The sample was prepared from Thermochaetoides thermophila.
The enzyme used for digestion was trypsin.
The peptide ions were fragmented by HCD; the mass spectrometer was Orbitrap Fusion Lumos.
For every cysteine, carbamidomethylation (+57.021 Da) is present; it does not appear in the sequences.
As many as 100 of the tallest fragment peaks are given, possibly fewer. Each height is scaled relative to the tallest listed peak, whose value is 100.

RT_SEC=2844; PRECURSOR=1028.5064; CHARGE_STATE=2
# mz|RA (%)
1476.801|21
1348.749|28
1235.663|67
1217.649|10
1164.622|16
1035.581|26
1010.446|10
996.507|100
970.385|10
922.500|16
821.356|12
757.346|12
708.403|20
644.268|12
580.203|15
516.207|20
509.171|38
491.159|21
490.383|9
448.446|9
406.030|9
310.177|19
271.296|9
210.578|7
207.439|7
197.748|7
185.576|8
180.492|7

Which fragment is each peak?
y2 +YK 310.177, y5 +REI 708.403, y7 +VD 922.500, y8 +L 1035.581, y9 +E 1164.622, y10 +A 1235.663, y11 +I 1348.749, y12 +Q 1476.801, b4 509.171, b5 +A 580.203, b7 +QI 821.356, y10-H2O 1217.649, b4-H2O 491.159, b5-CH4SO 516.207, b6-CH4SO 644.268, b7-CH4SO 757.346, parent-CH4SO 2+ 996.507

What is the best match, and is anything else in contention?
(-17.03)-QYSM(+15.99)AQIAELVDREIYK (secure, 99%)

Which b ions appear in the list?
b4, b5 and b7.